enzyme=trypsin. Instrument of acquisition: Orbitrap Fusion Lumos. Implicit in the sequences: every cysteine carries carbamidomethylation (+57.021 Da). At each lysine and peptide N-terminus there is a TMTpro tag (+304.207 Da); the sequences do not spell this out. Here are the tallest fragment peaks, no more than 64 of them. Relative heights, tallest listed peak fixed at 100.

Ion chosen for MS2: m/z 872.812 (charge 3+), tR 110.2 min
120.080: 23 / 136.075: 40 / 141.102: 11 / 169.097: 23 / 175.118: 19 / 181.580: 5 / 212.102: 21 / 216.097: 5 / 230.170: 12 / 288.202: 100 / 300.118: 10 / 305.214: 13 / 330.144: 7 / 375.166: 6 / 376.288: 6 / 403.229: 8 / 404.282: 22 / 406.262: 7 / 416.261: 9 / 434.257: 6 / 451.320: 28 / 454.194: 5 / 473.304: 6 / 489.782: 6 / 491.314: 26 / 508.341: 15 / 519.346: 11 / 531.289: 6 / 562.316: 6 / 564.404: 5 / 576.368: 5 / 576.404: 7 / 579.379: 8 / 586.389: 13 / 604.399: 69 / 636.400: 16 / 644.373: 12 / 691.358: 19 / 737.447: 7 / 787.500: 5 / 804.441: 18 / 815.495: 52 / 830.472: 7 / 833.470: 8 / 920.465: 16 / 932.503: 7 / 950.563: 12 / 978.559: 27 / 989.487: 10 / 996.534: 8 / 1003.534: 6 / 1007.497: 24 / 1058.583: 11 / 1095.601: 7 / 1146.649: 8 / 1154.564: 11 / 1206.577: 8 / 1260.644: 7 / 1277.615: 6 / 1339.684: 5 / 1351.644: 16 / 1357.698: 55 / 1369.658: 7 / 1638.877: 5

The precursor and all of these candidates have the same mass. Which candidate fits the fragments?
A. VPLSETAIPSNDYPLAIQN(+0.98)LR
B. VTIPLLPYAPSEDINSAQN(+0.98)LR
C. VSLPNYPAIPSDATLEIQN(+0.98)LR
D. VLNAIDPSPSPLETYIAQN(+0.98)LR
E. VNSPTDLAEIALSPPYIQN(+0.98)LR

VSLPNYPAIPSDATLEIQN(+0.98)LR, choice C. Matching b and y ions: 6 for A, 5 for B, 15 for C, 5 for D and 6 for E.

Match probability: 0.99
Explained peaks:
288.202	y2+
604.399	b3+
1357.698	y12+
815.495	b5+
136.075	immonium Y
978.559	b6+
491.314	b2+
169.097	PA internal
404.282	b1+
212.102	PN internal
175.118	y1+
305.214	intact tag
586.389	b3-H2O+
644.373	y5+
950.563	a6+
141.102	PA-CO internal
1058.583	y9+
300.118	PSD internal
403.229	y3+
1146.649	b8+
1260.644	y11+
576.404	a3+
375.166	PNY internal
473.304	b2-H2O+
531.289	y4+
376.288	a1+
1339.684	y12-H2O+
1638.877	y15+
787.500	a5+